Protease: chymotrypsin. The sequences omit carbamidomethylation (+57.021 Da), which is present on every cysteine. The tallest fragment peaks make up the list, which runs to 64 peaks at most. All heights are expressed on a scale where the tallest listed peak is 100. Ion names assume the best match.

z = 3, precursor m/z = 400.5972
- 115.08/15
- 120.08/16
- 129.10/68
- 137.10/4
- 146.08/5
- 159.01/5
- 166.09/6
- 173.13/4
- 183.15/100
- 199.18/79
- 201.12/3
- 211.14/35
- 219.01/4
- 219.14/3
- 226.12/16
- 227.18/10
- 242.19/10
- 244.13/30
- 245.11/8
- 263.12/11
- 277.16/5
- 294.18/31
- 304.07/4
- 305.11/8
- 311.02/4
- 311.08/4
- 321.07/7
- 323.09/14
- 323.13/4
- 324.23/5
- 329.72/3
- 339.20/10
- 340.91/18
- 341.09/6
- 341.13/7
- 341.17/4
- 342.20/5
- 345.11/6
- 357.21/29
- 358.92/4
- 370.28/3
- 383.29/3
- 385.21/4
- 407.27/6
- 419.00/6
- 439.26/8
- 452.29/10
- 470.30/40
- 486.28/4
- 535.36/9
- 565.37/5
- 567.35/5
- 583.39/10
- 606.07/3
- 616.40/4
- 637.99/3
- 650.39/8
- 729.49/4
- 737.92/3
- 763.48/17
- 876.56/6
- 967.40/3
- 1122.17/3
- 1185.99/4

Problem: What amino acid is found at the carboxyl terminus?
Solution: Phenylalanine (F)

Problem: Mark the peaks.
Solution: 199.18 (a2), 470.30 (internal IIDK), 294.18 (y2), 357.21 (internal IDK), 763.48 (y6), 120.08 (F immonium), 227.18 (b2), 535.36 (y4), 439.26 (internal PIID), 650.39 (y5), 407.27 (y3), 166.09 (y1), 876.56 (y7), 567.35 (internal PIIDK), 342.20 (internal IID), 324.23 (b3), 277.16 (y2-NH3), 370.28 (internal KIK)

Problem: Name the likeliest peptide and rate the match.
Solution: LLPIIDKIKF
How sure: 99%
Not ruled out: none

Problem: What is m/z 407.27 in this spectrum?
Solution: The annotation at m/z 407.27 is y3, which stands for the last 3 residues (IKF), charge 1+.